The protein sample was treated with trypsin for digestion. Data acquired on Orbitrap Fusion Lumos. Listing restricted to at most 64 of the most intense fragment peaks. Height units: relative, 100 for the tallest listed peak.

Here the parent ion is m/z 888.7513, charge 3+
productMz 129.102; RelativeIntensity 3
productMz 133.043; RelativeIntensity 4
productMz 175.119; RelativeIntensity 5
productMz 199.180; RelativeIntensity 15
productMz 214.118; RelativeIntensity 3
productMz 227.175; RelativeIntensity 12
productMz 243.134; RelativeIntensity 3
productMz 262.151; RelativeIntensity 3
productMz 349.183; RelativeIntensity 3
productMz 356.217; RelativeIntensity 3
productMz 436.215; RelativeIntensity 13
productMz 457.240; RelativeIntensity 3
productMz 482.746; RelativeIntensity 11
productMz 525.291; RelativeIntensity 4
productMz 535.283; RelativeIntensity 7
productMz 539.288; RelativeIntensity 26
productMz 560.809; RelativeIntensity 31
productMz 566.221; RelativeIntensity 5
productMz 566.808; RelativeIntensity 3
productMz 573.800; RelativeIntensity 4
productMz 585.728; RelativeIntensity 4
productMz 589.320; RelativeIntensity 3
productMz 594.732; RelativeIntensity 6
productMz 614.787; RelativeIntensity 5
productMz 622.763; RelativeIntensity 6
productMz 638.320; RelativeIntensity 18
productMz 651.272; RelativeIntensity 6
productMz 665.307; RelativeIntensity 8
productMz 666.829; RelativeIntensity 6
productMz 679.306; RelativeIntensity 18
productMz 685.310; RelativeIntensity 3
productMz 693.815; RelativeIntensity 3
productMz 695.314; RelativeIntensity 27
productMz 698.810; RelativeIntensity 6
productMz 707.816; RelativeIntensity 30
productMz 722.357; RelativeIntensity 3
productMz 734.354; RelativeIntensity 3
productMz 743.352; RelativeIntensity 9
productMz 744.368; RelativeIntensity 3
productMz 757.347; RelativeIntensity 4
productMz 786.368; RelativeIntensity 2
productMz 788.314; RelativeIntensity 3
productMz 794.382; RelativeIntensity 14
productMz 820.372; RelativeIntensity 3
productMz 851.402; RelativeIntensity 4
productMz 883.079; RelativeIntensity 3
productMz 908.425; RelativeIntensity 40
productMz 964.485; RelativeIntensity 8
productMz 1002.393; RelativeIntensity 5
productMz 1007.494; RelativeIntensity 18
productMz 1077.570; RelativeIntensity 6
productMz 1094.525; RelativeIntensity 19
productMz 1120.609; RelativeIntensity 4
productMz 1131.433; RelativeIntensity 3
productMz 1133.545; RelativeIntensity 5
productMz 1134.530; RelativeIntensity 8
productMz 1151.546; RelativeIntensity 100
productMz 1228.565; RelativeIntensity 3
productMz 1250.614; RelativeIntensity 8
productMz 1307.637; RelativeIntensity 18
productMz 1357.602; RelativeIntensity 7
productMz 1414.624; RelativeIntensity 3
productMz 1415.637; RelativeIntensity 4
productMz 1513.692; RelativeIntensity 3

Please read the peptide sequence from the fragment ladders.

The uncharged mass of the precursor at m/z 888.7513 (3+) is 2663.232 Da.

y-ion series, C-terminus onward, starting at 19.018 (water plus a proton):
y1 175.119: +156.101 = R
y2 262.151: +87.032 = S
y3 349.183: +87.032 = S
y4 436.215: +87.032 = S
y5 535.283: +99.068 = V
y6 695.314: +160.031 = C(+57.02)
y7 794.382: +99.068 = V
y8 908.425: +114.043 = N
y9 1007.494: +99.069 = V
y10 1094.525: +87.031 = S
y11 1151.546: +57.021 = G
y12 1250.614: +99.068 = V
y13 1307.637: +57.023 = G
Step from the final y ion to the whole peptide (MH+): 1356.60 = a gap (residues unknown)

b series (read from the N-terminus; start 1.007, a proton):
b2 227.175: +226.168 = maybe L/I + L/I
b3 356.217: +129.042 = E
b? 964.485: +608.268 = a gap (residues unknown)
b? 1077.570: +113.085 = L/I
b? 1228.565: +150.995 = C(+47.98)
b? 1357.602: +129.037 = E
b? 1414.624: +57.022 = G
b? 1513.692: +99.068 = V

Combined: (226.168 Da)E(608.268 Da)LC[+47.9847]EGVGSVNVC[+57.0215]VSSSR. These steps give only the mass of each gap. L stands for leucine or isoleucine, which have the same mass.

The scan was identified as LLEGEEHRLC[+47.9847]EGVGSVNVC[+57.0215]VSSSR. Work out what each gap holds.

LL accounts for the 226.168 gap (calc. 226.168).
GEEHR accounts for the 608.268 gap (calc. 608.267).
Whole peptide: calculated 2663.228 Da, measured 2663.232.

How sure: probable
Peak labels: 133.043 imm. C(cam), 175.119 y1+, 199.180 a2+, 214.118 internal-VN, 227.175 b2+, 243.134 internal-LE, 262.151 y2+, 349.183 y3+, 356.217 b3+, 436.215 y4+, 482.746 b8++, 535.283 y5+, 539.288 b9++, 614.787 b10++, 679.306 b11++, 695.314 y6+, 698.810 b12-H2O++, 707.816 b12++, 757.347 b13++, 794.382 y7+, 820.372 b15-H2O++, 883.079 precursor-NH3+++, 908.425 y8+, 964.485 b8+, 1007.494 y9+, 1077.570 b9+, 1094.525 y10+, 1133.545 y11-H2O+, 1134.530 y11-NH3+, 1151.546 y11+, 1228.565 b10+, 1250.614 y12+, 1307.637 y13+, 1357.602 b11+, 1414.624 b12+, 1415.637 b12+ isotope, 1513.692 b13+